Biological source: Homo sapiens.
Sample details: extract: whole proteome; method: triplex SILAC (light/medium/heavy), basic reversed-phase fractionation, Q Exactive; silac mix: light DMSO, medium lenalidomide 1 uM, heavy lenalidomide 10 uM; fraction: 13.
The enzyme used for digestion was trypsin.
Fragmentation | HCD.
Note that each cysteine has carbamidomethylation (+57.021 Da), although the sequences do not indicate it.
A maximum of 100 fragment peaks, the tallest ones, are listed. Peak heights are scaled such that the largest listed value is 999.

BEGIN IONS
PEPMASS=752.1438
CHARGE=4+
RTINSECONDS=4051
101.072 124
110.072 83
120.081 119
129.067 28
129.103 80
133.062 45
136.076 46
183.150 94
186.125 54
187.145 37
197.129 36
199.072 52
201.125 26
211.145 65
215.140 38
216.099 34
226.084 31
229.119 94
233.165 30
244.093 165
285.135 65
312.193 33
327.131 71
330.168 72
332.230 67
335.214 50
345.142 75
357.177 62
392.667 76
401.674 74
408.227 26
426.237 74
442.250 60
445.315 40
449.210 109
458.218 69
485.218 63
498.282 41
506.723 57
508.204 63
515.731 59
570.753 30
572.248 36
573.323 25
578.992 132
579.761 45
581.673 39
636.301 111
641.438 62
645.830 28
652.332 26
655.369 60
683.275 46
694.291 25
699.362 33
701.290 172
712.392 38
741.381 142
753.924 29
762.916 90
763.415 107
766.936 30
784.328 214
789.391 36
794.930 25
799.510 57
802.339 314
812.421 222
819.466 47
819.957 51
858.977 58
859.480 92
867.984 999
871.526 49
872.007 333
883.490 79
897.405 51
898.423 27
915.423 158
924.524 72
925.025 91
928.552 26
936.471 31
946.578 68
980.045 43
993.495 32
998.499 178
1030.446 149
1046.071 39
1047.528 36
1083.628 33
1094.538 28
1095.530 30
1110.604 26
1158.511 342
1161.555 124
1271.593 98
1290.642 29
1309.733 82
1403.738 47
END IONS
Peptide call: HFAESETLDQLPLTNPEHFGTPVIGKK
Certainty: 0.99
Formula: C136H209N35O42; Precursor mass error: +5.5 ppm; Organism: Homo sapiens; Measured neutral mass: 3004.546 Da
Peak assignments: 101.072 (immonium Q), 110.072 (immonium H), 120.081 (immonium F), 129.103 (y1-H2O), 183.150 (internal LP-CO), 186.125 (internal GK), 187.145 (internal TL-CO), 197.129 (internal PV), 201.125 (internal LD-CO), 211.145 (internal LP), 215.140 (internal TL), 216.099 (internal TN), 229.119 (internal LD), 244.093 (internal DQ), 285.135 (b2), 312.193 (internal PLT), 330.168 (internal TLD), 332.230 (y3), 357.177 (internal LDQ), 392.667 (b7-H2O 2+), 401.674 (b7 2+), 426.237 (internal PLTN), 445.315 (y4), 449.210 (b8-H2O 2+), 458.218 (b8 2+), 485.218 (b4), 506.723 (b9-H2O 2+), 515.731 (b9 2+), 570.753 (b10-H2O 2+), 572.248 (b5), 578.992 (y16 3+), 579.761 (b10 2+), 636.301 (b11 2+), 641.438 (y6), 652.332 (internal PLTNPE), 655.369 (y12 2+), 683.275 (b6-H2O), 701.290 (b6), 712.392 (y13 2+), 762.916 (y14 2+), 763.415 (y14 2+ 13C), 784.328 (b7-H2O), 799.510 (y8), 802.339 (b7), 819.466 (y15 2+), 858.977 (y16-H2O 2+), 859.480 (y16-NH3 2+), 867.984 (y16 2+), 897.405 (b8-H2O), 915.423 (b8), 924.524 (y17 2+), 925.025 (y17 2+ 13C), 946.578 (y9), 980.045 (y18-NH3 2+), 1030.446 (b9), 1046.071 (y19 2+), 1083.628 (y10), 1158.511 (b10), 1271.593 (b11), 1309.733 (y12)